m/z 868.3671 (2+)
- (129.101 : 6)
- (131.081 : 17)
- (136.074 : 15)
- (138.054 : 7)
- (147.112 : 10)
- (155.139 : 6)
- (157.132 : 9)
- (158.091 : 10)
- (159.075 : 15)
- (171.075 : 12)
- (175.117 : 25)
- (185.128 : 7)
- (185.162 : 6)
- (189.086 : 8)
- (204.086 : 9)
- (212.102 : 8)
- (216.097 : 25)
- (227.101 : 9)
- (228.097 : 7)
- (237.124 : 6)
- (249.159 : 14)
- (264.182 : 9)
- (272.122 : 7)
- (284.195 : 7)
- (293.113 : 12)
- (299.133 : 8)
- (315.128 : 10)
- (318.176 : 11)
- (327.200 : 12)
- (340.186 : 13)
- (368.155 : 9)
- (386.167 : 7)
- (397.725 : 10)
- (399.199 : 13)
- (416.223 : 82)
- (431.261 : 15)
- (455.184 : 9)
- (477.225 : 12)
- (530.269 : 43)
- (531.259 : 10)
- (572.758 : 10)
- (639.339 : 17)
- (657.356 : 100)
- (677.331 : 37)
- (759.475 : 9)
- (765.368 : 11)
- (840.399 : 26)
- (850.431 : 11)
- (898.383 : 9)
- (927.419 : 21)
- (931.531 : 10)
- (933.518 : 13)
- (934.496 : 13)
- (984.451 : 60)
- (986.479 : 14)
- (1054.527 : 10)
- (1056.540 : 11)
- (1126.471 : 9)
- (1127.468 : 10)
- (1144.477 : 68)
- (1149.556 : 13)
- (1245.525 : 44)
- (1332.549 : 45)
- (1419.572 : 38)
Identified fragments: y1 175.117; y4 416.223; y5 530.269; y6 677.331; y7 840.399; y8 927.419; y9 984.451; y10 1144.477; y11 1245.525; y12 1332.549; y13 1419.572; b2 159.075; b3 216.097; y1-NH3 158.091; y4-NH3 399.199; y10-H2O 1126.471; y10-NH3 1127.468; b4-H2O 299.133; b5-H2O 386.167; a2 131.081; int. TS-H2O 171.075; int. TS 189.086; int. NP 212.102; immonium Y 136.074
Possible identities:
1) SAGTSSTC[Carbamidomethyl]GSYFNPGSR - high
Modified residues: carbamidomethylation on C8
Molecular formula: C70H106N22O28S
Calculated monoisotopic mass: 1734.7268 Da
Precursor mass error: -4.1 ppm
Backbone bonds with an ion: 13 of 16
Observed mass: 1734.720 Da
Residues whose order the peaks leave open: S1-A2, P14-S16

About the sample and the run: Taxon: Homo sapiens. Conditions of this sample: material: saliva. Digestion of the proteins employed trypsin. Acquired on Q Exactive with HCD.